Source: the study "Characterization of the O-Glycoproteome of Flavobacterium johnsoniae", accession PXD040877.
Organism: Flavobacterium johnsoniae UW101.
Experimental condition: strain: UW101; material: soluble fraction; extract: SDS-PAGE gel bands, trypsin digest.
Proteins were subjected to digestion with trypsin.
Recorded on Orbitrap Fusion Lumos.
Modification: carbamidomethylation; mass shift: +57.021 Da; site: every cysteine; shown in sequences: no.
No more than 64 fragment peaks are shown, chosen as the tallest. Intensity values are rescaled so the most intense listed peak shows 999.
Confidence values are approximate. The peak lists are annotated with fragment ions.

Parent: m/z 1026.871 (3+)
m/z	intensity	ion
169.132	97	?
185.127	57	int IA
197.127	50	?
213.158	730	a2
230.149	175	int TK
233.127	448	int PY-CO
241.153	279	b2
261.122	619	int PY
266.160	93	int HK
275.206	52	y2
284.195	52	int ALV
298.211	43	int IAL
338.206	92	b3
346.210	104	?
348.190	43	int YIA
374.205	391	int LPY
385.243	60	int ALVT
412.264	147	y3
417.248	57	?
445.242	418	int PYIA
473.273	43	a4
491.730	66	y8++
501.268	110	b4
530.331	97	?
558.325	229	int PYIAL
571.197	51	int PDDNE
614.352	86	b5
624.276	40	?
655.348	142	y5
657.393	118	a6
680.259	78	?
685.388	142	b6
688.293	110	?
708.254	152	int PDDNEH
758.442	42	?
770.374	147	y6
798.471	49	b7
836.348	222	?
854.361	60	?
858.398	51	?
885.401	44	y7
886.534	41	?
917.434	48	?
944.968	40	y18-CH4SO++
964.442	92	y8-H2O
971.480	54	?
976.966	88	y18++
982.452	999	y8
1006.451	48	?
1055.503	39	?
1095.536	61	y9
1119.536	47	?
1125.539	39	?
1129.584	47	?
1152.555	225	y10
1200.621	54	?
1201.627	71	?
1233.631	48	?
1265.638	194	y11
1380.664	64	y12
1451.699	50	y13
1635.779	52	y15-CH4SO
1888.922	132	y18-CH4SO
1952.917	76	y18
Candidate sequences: {"[Delta:H(2)C(2)]-TLPYIALVTKPGVTM[Oxidation]ADLGIPDDNEHKK": "more likely than not", "[Delta:H(2)C(2)]-TLPYIALVTKP[Oxidation]GVTMADLGIPDDNEHKK": "less likely"}
Species: Flavobacterium johnsoniae | Precursor neutral mass: 3077.591 Da